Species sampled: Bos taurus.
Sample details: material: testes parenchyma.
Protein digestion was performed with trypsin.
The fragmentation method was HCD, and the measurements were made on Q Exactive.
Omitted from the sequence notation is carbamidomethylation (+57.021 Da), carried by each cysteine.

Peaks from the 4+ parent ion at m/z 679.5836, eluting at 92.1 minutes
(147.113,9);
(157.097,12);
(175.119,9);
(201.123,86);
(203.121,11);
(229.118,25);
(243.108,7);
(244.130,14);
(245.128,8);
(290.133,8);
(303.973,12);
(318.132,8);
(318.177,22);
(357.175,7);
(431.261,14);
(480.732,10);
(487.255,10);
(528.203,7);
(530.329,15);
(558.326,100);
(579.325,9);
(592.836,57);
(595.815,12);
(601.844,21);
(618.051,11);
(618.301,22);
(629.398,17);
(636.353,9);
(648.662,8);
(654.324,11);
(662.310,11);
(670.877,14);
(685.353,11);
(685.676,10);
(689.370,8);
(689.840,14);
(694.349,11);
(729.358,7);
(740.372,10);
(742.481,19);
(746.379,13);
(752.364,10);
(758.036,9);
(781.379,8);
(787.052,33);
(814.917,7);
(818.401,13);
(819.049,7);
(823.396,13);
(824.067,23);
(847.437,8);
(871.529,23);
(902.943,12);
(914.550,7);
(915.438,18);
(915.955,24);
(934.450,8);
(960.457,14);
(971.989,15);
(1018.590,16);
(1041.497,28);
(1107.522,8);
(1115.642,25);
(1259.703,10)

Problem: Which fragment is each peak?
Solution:
| m/z | ion |
|---|---|
| 175.12 | y1+ +R |
| 579.33 | y4+ +QIY |
| 694.35 | y5+ +D |
| 823.40 | y6+ +E |
| 960.46 | y7+ +H |
| 480.73 | y7++ |
| 1107.52 | y8+ +F |
| 654.32 | y10++ +SL |
| 689.84 | y11++ +A |
| 746.38 | y12++ +I |
| 814.92 | y13++ +H |
| 915.44 | y15++ +SN |
| 971.99 | y16++ +L |
| 758.04 | y19+++ +SNQ |
| 787.05 | y20+++ +S |
| 229.12 | b2+ +DL |
| 357.18 | b3+ +Q |
| 201.12 | a2+ |

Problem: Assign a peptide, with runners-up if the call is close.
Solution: DLQSSNQLSNHIASLFHEDQIYR
Estimated probability: 0.99

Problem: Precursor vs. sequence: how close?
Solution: Using the theoretical m/z of 679.5835, one obtains an error of +0.2 ppm.

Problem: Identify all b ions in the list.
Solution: b2 and b3.